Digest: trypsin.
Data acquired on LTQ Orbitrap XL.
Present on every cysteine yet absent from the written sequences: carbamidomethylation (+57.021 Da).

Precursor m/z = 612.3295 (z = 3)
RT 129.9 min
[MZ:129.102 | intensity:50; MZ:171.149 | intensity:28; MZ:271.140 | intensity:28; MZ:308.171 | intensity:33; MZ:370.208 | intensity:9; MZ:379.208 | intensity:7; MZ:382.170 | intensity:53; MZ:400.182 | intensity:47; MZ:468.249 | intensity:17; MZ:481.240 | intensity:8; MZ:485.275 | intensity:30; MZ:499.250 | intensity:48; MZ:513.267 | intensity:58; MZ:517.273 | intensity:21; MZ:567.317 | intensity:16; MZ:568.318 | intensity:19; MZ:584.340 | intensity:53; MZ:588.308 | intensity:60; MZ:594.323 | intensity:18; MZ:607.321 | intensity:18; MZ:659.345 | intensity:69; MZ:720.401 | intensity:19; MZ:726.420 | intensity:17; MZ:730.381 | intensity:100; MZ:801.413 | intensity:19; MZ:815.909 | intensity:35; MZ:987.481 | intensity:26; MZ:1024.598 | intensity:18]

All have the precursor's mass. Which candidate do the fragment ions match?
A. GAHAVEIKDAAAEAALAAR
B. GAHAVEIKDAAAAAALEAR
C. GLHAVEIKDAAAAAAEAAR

Answer: C
Matched fragment ions of the b and y series: 0 for A, 0 for B and 10 for C.

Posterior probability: 99%
Ions assigned: b3 308.171, b4 379.208, y5 517.273, y6 588.308, b6 607.321, y7 659.345, b7 720.401, y8 730.381, y9 801.413, y11 987.481